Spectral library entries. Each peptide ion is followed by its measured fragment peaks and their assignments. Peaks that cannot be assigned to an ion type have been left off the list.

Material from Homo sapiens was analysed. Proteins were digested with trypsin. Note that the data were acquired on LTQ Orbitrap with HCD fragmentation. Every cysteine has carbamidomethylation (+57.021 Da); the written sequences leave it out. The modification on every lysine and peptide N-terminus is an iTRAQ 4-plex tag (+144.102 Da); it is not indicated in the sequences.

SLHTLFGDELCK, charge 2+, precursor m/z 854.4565
110.071 38 immonium H
120.081 54 immonium F
145.109 29 cleaved tag
204.146 9 a1
232.142 18 b1
239.114 7 int(HT)
251.150 6 int(LH)
291.215 100 y1
345.225 21 b2
434.219 12 y2-NH3
451.246 68 y2
454.290 60 a3
464.275 7 b3-H2O
482.285 28 b3
564.330 24 y3
565.323 38 b4-H2O
673.338 12 y10-H2O++
675.365 10 y4-H2O
678.405 17 b5-H2O
693.373 34 y4
696.417 11 b5
865.423 11 y6
Match probability: 99%

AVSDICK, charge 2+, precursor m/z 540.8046
188.154 10 a1
291.216 100 y1
315.217 8 b2
384.239 18 b3-H2O
402.248 17 b3
451.247 62 y2
499.265 9 b4-H2O
517.276 84 b4
531.803 7 precursor-H2O++
564.331 62 y3
630.357 8 b5
679.359 15 y4
748.373 12 y5-H2O
766.389 46 y5
865.456 19 y6
Match probability: 90%

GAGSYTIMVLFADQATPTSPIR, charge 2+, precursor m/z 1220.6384
120.080 40 immonium F
136.075 29 immonium Y
175.119 20 y1
202.134 25 b1
273.171 20 b2
330.191 35 b3
385.256 33 y3
389.230 35 a4
399.214 100 b4-H2O
417.224 42 b4
472.287 13 y4
552.292 37 a5
562.276 50 b5-H2O
580.287 30 b5
663.324 79 b6-H2O
670.389 60 y6
681.337 52 b6
776.408 41 b7-H2O
794.419 37 b7
Match probability: 99%

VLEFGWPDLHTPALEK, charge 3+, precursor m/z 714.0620
110.071 50 immonium H
120.081 57 immonium F
141.102 11 int(PA-CO)
159.091 11 immonium W
169.097 8 int(PA)
213.087 6 int(PD)
251.150 19 int(LH)
291.217 92 y1
357.264 8 b2
402.249 25 y2-H2O
420.259 28 y2
461.268 19 y7-H2O++
486.308 20 b3
518.307 7 y8-NH3++
533.343 23 y3
604.381 13 y4
633.370 15 b4
690.397 24 b5
701.433 100 y5
708.054 9 precursor-H2O+++
708.391 27 precursor-NH3+++
802.482 13 y6
Match probability: 99%